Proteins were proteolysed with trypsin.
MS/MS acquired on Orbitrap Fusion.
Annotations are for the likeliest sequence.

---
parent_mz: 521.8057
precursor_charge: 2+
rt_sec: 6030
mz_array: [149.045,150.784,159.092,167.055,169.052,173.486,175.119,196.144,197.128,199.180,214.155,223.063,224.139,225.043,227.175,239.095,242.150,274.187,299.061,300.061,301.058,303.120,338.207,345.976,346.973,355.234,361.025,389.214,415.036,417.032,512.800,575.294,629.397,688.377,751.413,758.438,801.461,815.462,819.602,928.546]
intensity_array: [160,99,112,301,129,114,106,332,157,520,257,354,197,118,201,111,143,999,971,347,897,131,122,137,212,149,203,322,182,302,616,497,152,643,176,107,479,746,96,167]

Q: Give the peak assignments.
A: 175.119 -> y1 +R, 274.187 -> y2 +V, 389.214 -> y3 +D, 575.294 -> y4 +W, 688.377 -> y5 +L, 801.461 -> y6 +I, 242.150 -> b2 +QL, 355.234 -> b3 +I, 224.139 -> b2-H2O, 338.207 -> b3-NH3, 751.413 -> b6-H2O, 214.155 -> a2, 512.800 -> precursor-H2O^2, 159.092 -> immonium W

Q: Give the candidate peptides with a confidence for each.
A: QLILWDVR
Certainty: high, 99%